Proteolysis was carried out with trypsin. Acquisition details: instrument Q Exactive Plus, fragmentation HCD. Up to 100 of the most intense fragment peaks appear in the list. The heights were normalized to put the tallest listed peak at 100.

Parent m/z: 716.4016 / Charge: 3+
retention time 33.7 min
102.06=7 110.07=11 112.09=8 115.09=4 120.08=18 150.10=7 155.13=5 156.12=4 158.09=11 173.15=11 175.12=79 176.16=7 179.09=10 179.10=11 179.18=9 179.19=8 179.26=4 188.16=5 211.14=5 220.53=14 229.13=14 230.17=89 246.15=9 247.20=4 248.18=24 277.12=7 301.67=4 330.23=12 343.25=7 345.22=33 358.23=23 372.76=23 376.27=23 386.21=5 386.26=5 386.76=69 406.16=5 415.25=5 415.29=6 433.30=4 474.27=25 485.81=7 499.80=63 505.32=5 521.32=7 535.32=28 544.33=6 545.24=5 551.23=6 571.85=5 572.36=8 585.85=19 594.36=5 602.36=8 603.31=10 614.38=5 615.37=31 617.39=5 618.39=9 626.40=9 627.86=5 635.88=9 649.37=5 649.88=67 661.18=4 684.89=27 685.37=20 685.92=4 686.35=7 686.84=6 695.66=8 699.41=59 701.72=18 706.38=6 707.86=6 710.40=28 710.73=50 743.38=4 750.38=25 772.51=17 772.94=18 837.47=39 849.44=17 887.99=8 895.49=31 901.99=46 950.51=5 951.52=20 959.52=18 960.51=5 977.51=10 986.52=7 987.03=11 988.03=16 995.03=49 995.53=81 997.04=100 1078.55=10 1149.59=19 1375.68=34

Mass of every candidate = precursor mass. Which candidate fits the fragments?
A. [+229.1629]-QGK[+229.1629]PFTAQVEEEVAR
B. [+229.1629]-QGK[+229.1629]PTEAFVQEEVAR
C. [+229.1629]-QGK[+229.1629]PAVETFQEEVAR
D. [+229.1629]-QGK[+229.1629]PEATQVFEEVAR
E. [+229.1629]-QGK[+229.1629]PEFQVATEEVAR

Option D, [+229.1629]-QGK[+229.1629]PEATQVFEEVAR. The b and y ion matches total 16 for A, 19 for B, 16 for C, 26 for D and 18 for E.

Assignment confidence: very strong
Annotation: {"Imm-E": 102.06, "Imm-R-17": 112.09, "Imm-F": 120.08, "y1-17": 158.09, "y1": 175.12, "y2-17": 229.13, "cleaved tag": 230.17, "y2": 246.15, "internal-FE": 277.12, "a1": 330.23, "y3": 345.22, "b1": 358.23, "b3(2+)": 386.76, "internal-FEE": 406.16, "b2": 415.25, "internal-GK[+229.1629]": 415.29, "y4": 474.27, "b5(2+)": 499.80, "b6(2+)": 535.32, "b7(2+)": 585.85, "y5": 603.31, "b8(2+)": 649.88, "b9(2+)": 699.41, "prec-18(3+)": 710.40, "prec-17(3+)": 710.73, "y6": 750.38, "b3": 772.51, "b10(2+)": 772.94, "b11(2+)": 837.47, "y7": 849.44, "y14(2+)": 895.49, "b12(2+)": 901.99, "b13(2+)": 951.52, "y8": 977.51, "b14(2+)": 987.03, "y9": 1078.55, "y10": 1149.59, "y12": 1375.68}